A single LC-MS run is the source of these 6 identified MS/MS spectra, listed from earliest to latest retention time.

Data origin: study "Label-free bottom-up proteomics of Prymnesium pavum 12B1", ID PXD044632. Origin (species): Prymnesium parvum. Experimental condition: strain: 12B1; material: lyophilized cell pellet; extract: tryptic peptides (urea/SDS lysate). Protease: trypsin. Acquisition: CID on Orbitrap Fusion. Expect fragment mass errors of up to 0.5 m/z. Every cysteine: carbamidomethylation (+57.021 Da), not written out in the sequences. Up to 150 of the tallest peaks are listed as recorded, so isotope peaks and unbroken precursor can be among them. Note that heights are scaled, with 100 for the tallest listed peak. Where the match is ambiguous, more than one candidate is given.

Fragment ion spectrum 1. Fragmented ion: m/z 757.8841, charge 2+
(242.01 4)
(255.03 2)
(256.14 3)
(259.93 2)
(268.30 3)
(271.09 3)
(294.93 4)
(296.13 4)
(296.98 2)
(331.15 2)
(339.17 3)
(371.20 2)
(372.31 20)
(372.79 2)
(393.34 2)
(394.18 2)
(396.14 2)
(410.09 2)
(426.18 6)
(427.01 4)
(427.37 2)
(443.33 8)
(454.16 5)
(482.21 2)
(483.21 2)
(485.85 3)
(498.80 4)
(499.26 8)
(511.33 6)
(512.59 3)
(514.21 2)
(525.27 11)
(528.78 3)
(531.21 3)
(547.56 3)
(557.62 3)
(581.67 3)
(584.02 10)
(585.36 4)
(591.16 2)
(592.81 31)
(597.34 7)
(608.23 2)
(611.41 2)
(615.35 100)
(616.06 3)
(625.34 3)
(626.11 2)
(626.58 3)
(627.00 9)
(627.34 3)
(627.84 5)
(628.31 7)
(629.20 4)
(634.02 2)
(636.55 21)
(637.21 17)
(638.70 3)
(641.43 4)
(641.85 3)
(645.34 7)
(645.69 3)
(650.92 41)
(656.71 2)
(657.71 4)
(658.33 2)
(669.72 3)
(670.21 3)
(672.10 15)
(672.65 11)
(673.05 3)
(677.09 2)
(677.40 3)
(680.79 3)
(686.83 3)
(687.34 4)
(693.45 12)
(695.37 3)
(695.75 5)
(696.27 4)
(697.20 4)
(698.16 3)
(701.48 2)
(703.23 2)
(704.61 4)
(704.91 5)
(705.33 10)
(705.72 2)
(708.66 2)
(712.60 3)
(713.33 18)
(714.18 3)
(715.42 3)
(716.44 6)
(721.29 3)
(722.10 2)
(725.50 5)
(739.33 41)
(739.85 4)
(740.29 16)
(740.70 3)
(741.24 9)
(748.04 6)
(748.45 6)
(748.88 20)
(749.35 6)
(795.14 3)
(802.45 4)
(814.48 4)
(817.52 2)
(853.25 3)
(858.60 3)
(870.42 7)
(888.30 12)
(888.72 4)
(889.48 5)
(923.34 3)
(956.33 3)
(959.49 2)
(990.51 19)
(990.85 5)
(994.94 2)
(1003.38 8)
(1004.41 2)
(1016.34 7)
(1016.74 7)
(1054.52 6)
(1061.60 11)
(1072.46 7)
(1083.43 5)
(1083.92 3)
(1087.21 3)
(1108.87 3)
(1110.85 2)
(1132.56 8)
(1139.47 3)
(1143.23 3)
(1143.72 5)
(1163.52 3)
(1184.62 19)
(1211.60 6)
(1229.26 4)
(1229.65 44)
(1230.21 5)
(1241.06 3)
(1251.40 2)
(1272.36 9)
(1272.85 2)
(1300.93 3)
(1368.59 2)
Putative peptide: DVAPAATSTEEAPKK, confident
Modified residues: none | Elemental formula: C64H107N17O25 | Explained intensity: 35% | Cleavages seen: 10 of 14 | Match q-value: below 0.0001 | Source protein: tRNA-binding domain-containing protein (AB1Y20_002728, A0AB34J9X1) | Species: Prymnesium parvum
Assigned peaks: 372.31 (y3); 443.33 (y4); 454.16 (b5); 525.27 (b6); 615.35 (y12++); 650.92 (y13++); 695.37 (b8-H2O); 701.48 (y6); 713.33 (b8); 714.18 (b8 iso1); 748.88 (precursor-H2O++); 802.45 (y7); 814.48 (b9); 990.51 (y9); 1054.52 (b11-H2O); 1061.60 (y10); 1072.46 (b11); 1132.56 (y11); 1211.60 (y12-H2O); 1229.65 (y12); 1368.59 (b14)

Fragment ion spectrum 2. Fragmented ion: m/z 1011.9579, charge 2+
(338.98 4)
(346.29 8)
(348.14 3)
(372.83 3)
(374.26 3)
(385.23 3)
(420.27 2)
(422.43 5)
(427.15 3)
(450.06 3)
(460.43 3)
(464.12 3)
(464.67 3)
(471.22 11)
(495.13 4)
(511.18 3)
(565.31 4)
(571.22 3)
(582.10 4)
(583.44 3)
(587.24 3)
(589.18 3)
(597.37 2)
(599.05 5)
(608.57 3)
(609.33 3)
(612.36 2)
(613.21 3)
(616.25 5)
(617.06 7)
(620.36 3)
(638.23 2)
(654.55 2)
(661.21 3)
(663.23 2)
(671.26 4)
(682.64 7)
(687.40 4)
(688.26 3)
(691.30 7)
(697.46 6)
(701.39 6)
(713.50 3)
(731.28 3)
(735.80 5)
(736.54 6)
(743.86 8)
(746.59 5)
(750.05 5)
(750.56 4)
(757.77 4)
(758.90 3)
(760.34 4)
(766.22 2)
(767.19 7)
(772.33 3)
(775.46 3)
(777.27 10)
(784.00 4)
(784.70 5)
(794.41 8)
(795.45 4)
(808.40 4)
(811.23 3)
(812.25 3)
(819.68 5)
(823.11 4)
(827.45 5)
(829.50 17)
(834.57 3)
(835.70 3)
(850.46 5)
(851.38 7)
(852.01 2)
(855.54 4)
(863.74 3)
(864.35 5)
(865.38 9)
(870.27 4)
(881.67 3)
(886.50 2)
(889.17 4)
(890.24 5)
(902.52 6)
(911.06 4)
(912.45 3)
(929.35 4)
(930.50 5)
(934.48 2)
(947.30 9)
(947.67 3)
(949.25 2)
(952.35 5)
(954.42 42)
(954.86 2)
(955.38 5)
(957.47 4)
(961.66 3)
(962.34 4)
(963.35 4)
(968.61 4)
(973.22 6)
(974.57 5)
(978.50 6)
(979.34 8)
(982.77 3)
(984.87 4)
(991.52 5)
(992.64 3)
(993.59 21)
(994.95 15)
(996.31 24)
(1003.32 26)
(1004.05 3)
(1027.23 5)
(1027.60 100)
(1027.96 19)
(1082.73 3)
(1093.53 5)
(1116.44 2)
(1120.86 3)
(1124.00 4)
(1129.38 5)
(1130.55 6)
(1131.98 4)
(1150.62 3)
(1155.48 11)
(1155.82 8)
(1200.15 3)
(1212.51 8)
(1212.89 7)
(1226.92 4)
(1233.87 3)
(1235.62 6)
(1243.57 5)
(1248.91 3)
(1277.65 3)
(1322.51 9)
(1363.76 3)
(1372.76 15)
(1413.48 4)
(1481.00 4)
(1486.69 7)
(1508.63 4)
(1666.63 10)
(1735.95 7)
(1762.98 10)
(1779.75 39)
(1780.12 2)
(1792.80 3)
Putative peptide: DSYGNNCGKPGTATENLPK, confident
Modified residues: only the fixed ones | Elemental formula: C83H131N25O32S | Explained intensity: 37% | Cleavages seen: 13 of 18 | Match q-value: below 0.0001 | Source protein: Choline transporter-like protein (AB1Y20_005572, A0AB34J654) | Species: Prymnesium parvum
Assigned peaks: 348.14 (b3-H2O); 471.22 (y4); 701.39 (y6); 743.86 (y14++); 772.33 (y7); 777.27 (b15++); 811.23 (b7); 829.50 (y16++); 851.38 (b8-NH3); 912.45 (y9-H2O); 930.50 (y9); 954.42 (y18++); 979.34 (b9-NH3); 996.31 (b9); 1027.60 (y10); 1093.53 (b10); 1155.48 (y11); 1322.51 (b13); 1372.76 (y13); 1486.69 (y14); 1666.63 (b16); 1779.75 (b17)

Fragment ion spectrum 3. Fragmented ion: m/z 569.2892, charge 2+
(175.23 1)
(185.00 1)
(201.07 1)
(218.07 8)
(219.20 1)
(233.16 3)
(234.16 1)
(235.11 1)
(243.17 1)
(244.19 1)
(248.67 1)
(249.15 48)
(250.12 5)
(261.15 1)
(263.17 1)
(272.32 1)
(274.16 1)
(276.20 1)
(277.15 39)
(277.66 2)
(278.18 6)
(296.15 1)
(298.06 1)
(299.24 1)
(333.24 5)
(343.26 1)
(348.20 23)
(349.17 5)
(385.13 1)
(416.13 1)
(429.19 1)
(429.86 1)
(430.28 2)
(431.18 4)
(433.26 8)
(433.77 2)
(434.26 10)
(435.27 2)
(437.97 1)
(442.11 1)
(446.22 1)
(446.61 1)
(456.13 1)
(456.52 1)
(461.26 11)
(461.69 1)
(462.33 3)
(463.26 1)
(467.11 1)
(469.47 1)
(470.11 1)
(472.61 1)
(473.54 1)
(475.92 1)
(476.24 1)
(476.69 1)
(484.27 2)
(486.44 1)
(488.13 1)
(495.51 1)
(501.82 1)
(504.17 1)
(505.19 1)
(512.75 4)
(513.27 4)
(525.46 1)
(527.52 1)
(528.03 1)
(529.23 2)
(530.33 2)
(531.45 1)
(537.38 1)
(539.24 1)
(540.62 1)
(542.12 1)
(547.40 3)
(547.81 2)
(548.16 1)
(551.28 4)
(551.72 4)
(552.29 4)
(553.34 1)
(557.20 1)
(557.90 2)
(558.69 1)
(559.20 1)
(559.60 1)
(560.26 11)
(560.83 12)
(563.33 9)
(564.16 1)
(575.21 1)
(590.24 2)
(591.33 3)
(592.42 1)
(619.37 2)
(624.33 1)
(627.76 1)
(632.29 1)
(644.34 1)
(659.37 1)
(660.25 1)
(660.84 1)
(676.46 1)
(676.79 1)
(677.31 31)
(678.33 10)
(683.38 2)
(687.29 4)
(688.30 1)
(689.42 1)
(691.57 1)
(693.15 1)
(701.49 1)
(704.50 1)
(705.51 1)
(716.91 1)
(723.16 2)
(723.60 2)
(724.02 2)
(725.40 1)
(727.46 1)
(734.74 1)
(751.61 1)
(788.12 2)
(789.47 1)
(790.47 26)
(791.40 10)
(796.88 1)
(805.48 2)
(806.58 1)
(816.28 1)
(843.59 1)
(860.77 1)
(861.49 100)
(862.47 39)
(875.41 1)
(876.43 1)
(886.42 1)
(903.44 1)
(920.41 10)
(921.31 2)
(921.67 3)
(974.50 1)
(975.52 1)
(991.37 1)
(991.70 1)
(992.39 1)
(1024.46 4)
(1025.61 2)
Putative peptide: LYALNETDAK, confident
Modified residues: none | Elemental formula: C50H80N12O18 | Explained intensity: 71% | Cleavages seen: 8 of 9 | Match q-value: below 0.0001 | Source protein: Eukaryotic translation initiation factor 3 subunit D (AB1Y20_009702, A0AB34K1L3) | Species: Prymnesium parvum
Assigned peaks: 218.07 (y2); 249.15 (a2); 277.15 (b2); 333.24 (y3); 348.20 (b3); 431.18 (y8++); 433.26 (a4); 434.26 (y4); 435.27 (y4 iso1); 461.26 (b4); 512.75 (y9++); 547.40 (a5); 560.26 (precursor-H2O++); 563.33 (y5); 564.16 (y5 iso1); 677.31 (y6); 678.33 (y6 iso1); 687.29 (b6-NH3); 688.30 (b6-NH3 iso1); 790.47 (y7); 791.40 (y7 iso1); 861.49 (y8); 862.47 (y8 iso1); 920.41 (b8); 921.31 (b8 iso1); 1024.46 (y9); 1025.61 (y9 iso1)

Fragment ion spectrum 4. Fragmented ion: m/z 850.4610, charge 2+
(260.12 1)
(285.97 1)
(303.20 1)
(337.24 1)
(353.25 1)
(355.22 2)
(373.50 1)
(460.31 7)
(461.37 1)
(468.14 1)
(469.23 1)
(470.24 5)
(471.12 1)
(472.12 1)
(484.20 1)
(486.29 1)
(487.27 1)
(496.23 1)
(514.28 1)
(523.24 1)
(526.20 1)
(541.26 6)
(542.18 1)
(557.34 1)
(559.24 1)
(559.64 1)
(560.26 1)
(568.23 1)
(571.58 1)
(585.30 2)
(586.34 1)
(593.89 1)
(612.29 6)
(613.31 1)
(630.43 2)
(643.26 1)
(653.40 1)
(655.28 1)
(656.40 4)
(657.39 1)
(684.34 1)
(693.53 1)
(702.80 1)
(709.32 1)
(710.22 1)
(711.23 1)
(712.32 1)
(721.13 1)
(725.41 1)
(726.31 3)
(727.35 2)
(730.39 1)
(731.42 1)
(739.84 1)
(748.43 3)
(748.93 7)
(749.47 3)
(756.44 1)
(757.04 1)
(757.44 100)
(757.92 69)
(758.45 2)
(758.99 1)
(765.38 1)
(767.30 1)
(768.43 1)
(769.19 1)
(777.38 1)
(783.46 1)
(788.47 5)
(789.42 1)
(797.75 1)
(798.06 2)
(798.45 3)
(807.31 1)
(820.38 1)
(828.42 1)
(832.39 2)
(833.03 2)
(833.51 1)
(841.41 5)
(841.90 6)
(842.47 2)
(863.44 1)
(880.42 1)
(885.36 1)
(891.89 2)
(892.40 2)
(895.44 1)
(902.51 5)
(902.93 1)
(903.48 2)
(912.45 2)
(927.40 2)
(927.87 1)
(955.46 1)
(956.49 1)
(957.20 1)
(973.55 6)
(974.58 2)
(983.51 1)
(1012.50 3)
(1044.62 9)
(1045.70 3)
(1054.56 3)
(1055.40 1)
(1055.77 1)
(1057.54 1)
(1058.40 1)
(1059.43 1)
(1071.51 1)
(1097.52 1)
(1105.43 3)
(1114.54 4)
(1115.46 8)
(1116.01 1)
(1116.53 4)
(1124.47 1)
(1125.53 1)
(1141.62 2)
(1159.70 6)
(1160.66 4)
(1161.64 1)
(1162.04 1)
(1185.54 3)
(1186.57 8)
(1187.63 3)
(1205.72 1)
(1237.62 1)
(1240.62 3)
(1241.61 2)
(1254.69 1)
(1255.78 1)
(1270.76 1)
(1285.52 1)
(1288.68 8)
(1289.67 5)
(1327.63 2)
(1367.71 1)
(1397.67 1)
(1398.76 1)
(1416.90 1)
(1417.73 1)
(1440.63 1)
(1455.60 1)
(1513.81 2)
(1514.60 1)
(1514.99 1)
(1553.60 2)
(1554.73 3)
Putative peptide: SVPKEDAANGTAVSLIK, confident
Modified residues: none | Elemental formula: C73H126N20O26 | Explained intensity: 44% | Cleavages seen: 9 of 16 | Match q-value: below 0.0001 | Source protein: Uncharacterized protein (AB1Y20_017495, A0AB34JNG4) | Species: Prymnesium parvum
Assigned peaks: 460.31 (y4); 461.37 (y4 iso1); 541.26 (b5); 542.18 (b5 iso1); 630.43 (y6); 656.40 (b6); 657.39 (b6 iso1); 727.35 (b7); 748.43 (y15-H2O++); 757.44 (y15++); 788.47 (y8); 789.42 (y8 iso1); 798.45 (b8); 841.41 (precursor-H2O++); 902.51 (y9); 973.55 (y10); 974.58 (y10 iso1); 1044.62 (y11); 1045.70 (y11 iso1); 1159.70 (y12); 1160.66 (y12 iso1); 1240.62 (b13); 1241.61 (b13 iso1); 1288.68 (y13); 1289.67 (y13 iso1); 1513.81 (y15)

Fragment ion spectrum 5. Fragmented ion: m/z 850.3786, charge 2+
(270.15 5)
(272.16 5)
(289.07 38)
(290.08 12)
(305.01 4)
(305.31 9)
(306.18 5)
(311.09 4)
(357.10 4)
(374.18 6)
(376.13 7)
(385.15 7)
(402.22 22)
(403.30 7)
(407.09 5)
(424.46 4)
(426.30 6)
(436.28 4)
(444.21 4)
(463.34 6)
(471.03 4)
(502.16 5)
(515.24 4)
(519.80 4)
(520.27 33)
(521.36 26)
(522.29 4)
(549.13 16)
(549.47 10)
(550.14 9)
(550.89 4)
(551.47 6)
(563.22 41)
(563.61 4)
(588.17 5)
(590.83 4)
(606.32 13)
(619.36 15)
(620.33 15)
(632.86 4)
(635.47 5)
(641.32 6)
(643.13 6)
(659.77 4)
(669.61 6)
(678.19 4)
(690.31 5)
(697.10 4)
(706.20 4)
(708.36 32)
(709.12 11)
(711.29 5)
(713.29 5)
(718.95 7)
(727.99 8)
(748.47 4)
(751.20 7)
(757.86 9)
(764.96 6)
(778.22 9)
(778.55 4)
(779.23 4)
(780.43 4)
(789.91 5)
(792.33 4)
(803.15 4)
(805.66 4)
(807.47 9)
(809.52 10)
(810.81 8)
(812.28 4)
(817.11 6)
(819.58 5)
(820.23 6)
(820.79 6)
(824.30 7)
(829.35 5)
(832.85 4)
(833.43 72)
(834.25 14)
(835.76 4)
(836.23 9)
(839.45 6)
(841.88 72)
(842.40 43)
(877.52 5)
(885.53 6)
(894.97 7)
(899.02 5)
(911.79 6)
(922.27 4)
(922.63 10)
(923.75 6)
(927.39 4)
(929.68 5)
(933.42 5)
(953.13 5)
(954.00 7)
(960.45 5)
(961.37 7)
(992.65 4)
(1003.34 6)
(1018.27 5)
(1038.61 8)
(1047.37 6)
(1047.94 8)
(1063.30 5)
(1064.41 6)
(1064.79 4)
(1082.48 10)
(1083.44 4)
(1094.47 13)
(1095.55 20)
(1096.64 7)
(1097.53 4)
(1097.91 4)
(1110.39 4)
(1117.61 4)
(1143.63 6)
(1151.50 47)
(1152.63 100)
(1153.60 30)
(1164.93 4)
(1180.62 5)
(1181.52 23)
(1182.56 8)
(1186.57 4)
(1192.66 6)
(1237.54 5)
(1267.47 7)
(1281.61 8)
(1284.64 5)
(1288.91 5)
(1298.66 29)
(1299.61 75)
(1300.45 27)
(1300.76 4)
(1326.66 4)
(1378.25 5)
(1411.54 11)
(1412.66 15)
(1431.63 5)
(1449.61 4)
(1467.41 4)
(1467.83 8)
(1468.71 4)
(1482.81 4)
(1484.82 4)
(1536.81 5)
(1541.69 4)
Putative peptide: CGALFGGDSSEVGSAASK, confident
Modified residues: only the fixed ones | Elemental formula: C69H110N20O28S | Explained intensity: 21% | Cleavages seen: 11 of 17 | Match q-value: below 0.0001 | Source protein: ABC transporter domain-containing protein (AB1Y20_015341, A0AB34K0K0) | Species: Prymnesium parvum
Assigned peaks: 289.07 (b3); 305.31 (y3); 374.18 (a4); 376.13 (y4); 402.22 (b4); 403.30 (b4 iso1); 463.34 (y5); 520.27 (y6); 549.13 (b5); 588.17 (b6-H2O); 606.32 (b6); 619.36 (y7); 748.47 (y8); 778.22 (b8); 922.63 (y10); 923.75 (y10 iso1); 1094.47 (y12); 1151.50 (y13); 1237.54 (b13); 1281.61 (y14-NH3); 1298.66 (y14); 1411.54 (y15)

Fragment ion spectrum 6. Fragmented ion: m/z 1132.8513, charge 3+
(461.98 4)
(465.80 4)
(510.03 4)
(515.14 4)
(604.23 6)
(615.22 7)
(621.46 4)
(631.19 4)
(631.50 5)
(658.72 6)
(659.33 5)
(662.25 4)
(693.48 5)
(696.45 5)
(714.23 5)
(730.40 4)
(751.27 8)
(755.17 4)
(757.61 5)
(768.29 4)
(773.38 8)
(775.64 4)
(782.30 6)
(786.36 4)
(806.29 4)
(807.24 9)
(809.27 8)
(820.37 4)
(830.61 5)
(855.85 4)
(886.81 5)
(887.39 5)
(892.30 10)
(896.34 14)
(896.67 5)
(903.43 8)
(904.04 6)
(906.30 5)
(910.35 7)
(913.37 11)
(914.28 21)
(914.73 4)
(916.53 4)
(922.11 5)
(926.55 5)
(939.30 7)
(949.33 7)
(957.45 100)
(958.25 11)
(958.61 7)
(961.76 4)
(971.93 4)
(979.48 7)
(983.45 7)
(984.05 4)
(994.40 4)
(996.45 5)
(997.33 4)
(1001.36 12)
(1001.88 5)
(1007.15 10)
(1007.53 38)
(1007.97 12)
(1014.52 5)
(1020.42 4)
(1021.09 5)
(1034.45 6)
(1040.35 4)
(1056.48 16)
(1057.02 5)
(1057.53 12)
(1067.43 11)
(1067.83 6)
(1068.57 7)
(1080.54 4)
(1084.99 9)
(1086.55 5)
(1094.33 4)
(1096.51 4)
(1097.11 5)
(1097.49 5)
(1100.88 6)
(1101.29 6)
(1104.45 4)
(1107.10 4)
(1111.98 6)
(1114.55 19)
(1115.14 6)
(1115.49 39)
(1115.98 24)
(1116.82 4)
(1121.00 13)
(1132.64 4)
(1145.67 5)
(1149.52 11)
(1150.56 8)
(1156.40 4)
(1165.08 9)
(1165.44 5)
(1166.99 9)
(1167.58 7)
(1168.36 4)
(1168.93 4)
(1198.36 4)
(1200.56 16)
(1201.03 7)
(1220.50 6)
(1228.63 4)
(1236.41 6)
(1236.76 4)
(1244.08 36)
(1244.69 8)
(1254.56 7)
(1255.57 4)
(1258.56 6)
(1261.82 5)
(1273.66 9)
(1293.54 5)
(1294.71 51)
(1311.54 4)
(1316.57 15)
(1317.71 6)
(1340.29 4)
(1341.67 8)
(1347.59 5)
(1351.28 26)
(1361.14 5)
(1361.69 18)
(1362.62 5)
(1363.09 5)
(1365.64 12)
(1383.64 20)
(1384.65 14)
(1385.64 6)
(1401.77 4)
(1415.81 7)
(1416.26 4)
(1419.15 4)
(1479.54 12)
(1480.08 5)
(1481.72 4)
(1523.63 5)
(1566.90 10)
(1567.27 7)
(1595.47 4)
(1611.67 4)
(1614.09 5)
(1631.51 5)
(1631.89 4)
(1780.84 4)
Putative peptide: YTSSGAELTSGLSEPMGDGSGALTAVPNDHAFEK, confident
Modified residues: none | Elemental formula: C144H222N38O55S | Explained intensity: 37% | Cleavages seen: 13 of 33 | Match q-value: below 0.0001 | Source protein: cGMP-dependent protein kinase (AB1Y20_003883, A0AB34J666) | Species: Prymnesium parvum
Assigned peaks: 809.27 (b8); 892.30 (b18++ or b9-H2O); 910.35 (b9); 957.45 (y8); 1007.53 (y20++); 1056.48 (y9); 1084.99 (b23++); 1115.49 (y22++); 1149.52 (b12-H2O); 1150.56 (b12-H2O iso1); 1167.58 (b12); 1200.56 (y24++); 1228.63 (y11); 1244.08 (y25++); 1254.56 (b13); 1255.57 (b13 iso1); 1294.71 (y26++); 1341.67 (y12); 1351.28 (y27++); 1365.64 (b14-H2O); 1383.64 (b14 or b29++); 1479.54 (y30++ or b31-NH3++); 1566.90 (y32++); 1611.67 (b16)